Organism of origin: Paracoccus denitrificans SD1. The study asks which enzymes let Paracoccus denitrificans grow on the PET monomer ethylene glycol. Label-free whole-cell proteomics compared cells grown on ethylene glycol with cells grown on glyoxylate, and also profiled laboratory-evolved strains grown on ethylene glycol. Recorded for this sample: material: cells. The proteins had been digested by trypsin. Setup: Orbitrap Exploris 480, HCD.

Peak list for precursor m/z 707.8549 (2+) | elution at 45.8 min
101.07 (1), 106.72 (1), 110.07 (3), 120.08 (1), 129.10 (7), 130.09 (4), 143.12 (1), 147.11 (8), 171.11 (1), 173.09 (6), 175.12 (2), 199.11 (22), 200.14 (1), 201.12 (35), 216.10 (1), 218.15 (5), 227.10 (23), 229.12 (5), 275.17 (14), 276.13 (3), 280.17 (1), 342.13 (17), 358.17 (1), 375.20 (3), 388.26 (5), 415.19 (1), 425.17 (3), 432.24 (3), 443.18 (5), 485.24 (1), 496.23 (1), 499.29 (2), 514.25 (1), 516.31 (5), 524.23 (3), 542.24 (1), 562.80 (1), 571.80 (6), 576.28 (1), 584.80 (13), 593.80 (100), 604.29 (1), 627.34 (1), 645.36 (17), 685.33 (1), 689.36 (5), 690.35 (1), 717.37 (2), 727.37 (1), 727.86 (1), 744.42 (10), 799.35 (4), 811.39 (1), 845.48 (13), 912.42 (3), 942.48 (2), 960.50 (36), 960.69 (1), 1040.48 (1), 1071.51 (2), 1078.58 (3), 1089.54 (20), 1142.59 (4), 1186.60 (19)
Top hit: DLPEDTVEQIGAK (0.99)
Error: -2.5 ppm; Matched intensity: 84%; Bonds covered: 11 of 12; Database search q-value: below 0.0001; Species: Paracoccus denitrificans
Peak identities: y1 +K = 147.11 | y2 +A = 218.15 | y3 +G = 275.17 | y4 +I = 388.26 | y5 +Q = 516.31 | y6 +E = 645.36 | y7 +V = 744.42 | y8 +T = 845.48 | y9 +D = 960.50 | y10 +E = 1089.54 | y11 +P = 1186.60 | y11²⁺ = 593.80 | b2 +DL = 229.12 | y1-H2O = 129.10 | y1-NH3 = 130.09 | y2-H2O = 200.14 | y5-NH3 = 499.29 | y6-H2O = 627.34 | y9-H2O = 942.48 | y11-H2O²⁺ = 584.80 | a2 = 201.12 | int. IG-CO = 143.12 | int. IG = 171.11 | int. PE-CO = 199.11 | int. PE = 227.10 | int. PED = 342.13 | int. PEDT = 443.18 | int. PEDTV = 542.24 | imm(Q) = 101.07